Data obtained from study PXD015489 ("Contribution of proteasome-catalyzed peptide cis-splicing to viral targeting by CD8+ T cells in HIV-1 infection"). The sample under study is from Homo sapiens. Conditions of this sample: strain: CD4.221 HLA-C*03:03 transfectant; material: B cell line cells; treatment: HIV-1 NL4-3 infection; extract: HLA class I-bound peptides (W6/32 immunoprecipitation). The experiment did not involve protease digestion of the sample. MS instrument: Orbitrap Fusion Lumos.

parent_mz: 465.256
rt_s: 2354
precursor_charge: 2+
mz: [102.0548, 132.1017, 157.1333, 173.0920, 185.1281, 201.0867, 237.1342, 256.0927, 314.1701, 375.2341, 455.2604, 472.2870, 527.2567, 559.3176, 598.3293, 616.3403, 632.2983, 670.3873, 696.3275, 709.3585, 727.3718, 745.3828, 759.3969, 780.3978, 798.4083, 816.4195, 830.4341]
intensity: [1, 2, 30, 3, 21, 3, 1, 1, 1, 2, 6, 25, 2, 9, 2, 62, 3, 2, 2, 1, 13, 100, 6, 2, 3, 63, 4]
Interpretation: LAEGSPRSL (prob. 0.99)
Modified residues: none; Elemental formula: C39H68N12O14; Share of listed intensity explained: 94%; Backbone bonds with an ion: 7 of 8; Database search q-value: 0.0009; From protein: Zinc finger protein 410 (ZNF410, Q86VK4); Position in protein: 426-434
What each peak is: 745.38 (y7); 816.42 (y8); 616.34 (y6); 157.13 (a2); 472.29 (y4); 185.13 (b2); 727.37 (y7-H2O); 559.32 (y5); 455.26 (y4-NH3); 201.09 (int AE); 798.41 (b8); 173.09 (int AE-CO); 132.10 (y1); 598.33 (y6-H2O); 375.23 (y3); 780.40 (b8-H2O); 102.05 (imm(E)); 314.17 (b3)